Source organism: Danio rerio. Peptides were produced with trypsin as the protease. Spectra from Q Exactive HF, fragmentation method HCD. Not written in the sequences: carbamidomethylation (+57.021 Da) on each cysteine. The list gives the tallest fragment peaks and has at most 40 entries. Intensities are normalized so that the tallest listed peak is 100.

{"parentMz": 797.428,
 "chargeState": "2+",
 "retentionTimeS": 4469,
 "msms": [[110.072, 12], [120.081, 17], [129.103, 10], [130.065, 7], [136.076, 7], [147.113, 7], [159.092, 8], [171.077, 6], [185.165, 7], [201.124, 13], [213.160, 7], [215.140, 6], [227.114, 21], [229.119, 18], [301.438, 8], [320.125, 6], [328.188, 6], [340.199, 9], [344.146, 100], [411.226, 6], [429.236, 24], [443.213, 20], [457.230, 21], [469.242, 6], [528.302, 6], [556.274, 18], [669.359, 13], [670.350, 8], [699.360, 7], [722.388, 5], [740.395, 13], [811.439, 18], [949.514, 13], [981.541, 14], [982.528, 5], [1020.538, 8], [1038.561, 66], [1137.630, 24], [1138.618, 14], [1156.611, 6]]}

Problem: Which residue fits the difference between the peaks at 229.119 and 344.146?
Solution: With a residue mass of 115.027, aspartate (D) matches the gap of 115.027.

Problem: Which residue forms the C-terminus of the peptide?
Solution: Residue: alanine (A).

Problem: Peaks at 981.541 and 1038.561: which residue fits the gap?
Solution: The step is 57.020; glycine (G) has residue mass 57.021 and matches it.

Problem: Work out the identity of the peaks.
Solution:
344.146: b3
1038.561: y11
429.236: a4
1137.630: y12
457.230: b4
227.114: y2
443.213: internal DDLV
811.439: y8
229.119: b2
556.274: y5
981.541: y10
201.124: a2
740.395: y7
669.359: y6
110.072: imm H
340.199: y3
185.165: internal LV-28
213.160: internal LV
469.242: y4
328.188: internal DLV
722.388: y7-18

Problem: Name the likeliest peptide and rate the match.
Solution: IDDLVGGLAALSELHA - 99%